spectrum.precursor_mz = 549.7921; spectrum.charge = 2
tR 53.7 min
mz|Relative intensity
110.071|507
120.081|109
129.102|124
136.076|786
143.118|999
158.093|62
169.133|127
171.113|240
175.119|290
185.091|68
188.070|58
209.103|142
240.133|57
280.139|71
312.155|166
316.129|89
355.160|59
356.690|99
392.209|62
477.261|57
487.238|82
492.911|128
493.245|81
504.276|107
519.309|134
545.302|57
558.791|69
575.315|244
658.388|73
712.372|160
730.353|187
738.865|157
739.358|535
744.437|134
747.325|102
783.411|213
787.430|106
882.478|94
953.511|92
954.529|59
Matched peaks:
158.09  y1-NH3
175.12  y1
185.09  a2
312.16  b3
545.30  y4
658.39  y5
787.43  y6
Best candidate: DPVEILQER, probability 80%; alternatively another sequence or form, probability 20%

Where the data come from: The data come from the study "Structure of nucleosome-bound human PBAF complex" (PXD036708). The sample derives from Homo sapiens. Experimental condition: strain: Expi293F; material: purified recombinant PBAF complex bound to acetylated nucleosome; treatment: DSS cross-linking with ADP-BeF3. Digestion enzyme: trypsin. The peptide ions were fragmented by HCD; the mass spectrometer was Q Exactive.